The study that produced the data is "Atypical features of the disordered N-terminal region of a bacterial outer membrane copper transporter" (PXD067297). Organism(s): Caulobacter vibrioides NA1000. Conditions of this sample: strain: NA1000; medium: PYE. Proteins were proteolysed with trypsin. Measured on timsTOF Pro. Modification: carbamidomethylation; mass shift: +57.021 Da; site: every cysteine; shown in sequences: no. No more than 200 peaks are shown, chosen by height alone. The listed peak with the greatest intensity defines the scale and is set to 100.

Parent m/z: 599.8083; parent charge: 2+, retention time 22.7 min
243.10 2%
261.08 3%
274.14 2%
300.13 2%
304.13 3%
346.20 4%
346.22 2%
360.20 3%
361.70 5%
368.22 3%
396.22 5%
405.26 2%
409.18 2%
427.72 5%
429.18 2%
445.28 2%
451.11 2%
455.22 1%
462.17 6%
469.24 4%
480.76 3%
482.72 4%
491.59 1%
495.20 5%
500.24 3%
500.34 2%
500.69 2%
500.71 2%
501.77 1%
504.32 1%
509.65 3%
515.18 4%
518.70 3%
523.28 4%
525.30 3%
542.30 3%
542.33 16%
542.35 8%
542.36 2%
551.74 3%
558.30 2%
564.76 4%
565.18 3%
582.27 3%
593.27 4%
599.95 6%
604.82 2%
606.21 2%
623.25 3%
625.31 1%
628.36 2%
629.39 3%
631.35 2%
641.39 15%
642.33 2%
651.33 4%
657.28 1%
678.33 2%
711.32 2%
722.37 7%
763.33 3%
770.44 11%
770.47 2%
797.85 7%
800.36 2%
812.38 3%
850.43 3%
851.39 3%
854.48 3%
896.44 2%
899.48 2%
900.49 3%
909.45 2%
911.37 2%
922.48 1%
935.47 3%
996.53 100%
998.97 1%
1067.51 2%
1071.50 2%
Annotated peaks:
346.20: y3
445.28: y4
542.33: y5
641.39: y6
770.44: y7
899.48: y8
996.53: y9
300.13: b3
429.18: b4
657.28: b6
525.30: y5-NH3
396.22: internal-PVAQ
651.33: internal-PEEVPV
Assignment: MAPEEVPVAQK
Certainty: 99%
Not ruled out: nothing close
Explained intensity: 46%
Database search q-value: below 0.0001
Protein: Pyruvate kinase (CCNA_02130, A0A0H3C915)
Residues: 248-258
Neutral mass: 1197.602 Da
Order taken from the database: M1-A2, A9-K11